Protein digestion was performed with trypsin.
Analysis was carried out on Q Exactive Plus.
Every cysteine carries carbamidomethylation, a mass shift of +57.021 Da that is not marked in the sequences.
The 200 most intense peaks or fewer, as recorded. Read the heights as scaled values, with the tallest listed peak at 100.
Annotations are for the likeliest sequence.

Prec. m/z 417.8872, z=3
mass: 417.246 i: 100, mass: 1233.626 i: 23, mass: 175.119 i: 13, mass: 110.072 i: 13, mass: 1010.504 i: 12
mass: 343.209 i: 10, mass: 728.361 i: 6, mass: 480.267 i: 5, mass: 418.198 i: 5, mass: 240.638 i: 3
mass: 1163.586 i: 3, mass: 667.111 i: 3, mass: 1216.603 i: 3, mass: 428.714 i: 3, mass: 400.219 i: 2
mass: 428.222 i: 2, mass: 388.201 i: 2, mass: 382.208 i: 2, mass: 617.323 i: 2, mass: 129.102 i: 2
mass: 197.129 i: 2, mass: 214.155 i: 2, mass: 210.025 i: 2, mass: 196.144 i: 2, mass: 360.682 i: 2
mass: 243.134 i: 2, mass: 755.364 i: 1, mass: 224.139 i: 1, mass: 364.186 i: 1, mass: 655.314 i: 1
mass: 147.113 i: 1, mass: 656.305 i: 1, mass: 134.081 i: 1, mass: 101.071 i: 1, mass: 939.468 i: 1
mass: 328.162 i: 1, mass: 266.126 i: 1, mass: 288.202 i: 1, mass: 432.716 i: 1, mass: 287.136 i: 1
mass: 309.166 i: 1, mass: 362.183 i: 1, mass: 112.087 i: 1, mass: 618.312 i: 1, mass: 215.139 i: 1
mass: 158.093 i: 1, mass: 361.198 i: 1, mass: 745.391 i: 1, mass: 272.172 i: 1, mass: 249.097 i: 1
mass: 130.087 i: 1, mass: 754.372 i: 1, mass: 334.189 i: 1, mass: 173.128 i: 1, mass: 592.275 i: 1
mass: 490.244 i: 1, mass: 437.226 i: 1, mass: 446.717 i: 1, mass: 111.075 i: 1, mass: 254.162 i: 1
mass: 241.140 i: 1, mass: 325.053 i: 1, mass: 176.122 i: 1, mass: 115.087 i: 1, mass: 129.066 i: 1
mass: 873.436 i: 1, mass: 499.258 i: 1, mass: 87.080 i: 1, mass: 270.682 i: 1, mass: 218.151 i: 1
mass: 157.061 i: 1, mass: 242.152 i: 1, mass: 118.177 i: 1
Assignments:
343.209	y3 +PRA
480.267	y4 +H
240.638	y4(2+)
617.323	y5 +H
309.166	y5(2+)
745.391	y6 +Q
873.436	y7 +Q
437.226	y7(2+)
1010.504	y8 +H
242.152	b2 +QL
728.361	y6-NH3
428.714	y7-NH3(2+)
224.139	b2-H2O
361.198	b3-H2O
362.183	b3-NH3
490.244	b4-NH3
754.372	b6-H2O
755.364	b6-NH3
446.717	b7-NH3(2+)
101.071	a1
214.155	a2
254.162	internal-PR
266.126	internal-HQ
110.072	immonium H
112.087	immonium R-NH3
111.075	immonium H 13C
241.140	y4(2+) 13C
Putative peptide: QLHQQHHPRA - 99%
Molecular formula: C53H82N22O14; Monoisotopic mass: 1250.6381 Da; Intensity explained: 27%; Observed mass: 1250.640 Da; Order not fixed by the main ion series: Q1-L2, P8-A10